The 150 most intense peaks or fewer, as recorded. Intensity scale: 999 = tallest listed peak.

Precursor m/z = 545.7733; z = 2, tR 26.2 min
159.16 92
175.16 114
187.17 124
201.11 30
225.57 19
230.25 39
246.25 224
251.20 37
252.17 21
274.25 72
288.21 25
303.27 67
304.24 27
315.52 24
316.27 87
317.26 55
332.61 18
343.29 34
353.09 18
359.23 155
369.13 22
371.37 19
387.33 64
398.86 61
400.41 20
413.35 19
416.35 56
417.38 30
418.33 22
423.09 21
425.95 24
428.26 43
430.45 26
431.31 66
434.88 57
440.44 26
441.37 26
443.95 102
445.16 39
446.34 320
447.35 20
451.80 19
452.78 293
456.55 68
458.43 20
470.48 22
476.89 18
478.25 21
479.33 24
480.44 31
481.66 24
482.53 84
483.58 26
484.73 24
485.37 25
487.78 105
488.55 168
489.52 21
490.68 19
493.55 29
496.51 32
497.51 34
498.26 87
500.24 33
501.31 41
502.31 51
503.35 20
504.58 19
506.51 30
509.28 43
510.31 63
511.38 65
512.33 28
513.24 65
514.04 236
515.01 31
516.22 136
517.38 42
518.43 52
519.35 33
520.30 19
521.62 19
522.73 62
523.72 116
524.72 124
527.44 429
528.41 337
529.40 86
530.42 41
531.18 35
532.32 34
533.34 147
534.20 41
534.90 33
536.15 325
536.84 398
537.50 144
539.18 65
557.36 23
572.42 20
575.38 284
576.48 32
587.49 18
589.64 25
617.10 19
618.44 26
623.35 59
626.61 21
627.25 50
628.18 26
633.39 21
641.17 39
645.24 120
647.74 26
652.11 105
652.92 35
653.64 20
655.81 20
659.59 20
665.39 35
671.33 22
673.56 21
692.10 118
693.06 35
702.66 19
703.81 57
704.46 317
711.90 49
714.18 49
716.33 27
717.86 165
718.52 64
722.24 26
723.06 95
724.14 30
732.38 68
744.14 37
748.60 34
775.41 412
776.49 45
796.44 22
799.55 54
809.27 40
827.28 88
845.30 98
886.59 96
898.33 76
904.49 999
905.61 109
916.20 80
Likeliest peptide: SVEAEESLAR [confident, 99%]
PTMs: none
Formula: C44H75N13O19
Mass error: +1.7 ppm
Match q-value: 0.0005
Observed mass: 1089.532 Da
Order not fixed by the main ion series: S1-V2
Peaks accounted for:
m/z 904.49: y8
m/z 775.41: y7
m/z 536.84: parent-H2O 2+
m/z 446.34: y4
m/z 704.46: y6
m/z 452.78: y8 2+
m/z 575.38: y5
m/z 246.25: y2
m/z 359.23: y3 or a4
m/z 516.22: b5
m/z 187.17: b2
m/z 645.24: b6
m/z 175.16: y1
m/z 905.61: y8 iso1
m/z 443.95: y8-H2O 2+
m/z 845.30: b8
m/z 159.16: a2
m/z 498.26: b5-H2O
m/z 316.27: b3
m/z 732.38: b7
m/z 387.33: b4
m/z 776.49: y7 iso1
m/z 517.38: b5 iso1
m/z 576.48: y5 iso1
m/z 557.36: y5-H2O
m/z 447.35: y4 iso1

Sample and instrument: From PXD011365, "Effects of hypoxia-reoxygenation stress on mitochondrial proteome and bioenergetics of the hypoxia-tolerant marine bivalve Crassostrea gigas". Origin (species): Magallana gigas. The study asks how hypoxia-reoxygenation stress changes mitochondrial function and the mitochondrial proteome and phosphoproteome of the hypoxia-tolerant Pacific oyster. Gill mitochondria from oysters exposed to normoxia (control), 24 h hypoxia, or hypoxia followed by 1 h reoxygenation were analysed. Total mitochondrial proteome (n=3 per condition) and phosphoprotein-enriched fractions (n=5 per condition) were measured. The sample: material: gill mitochondria. Protease for the digest: trypsin. For these spectra the fragmentation method was CID. Low-resolution MS/MS; allow 0.5 m/z on fragment masses.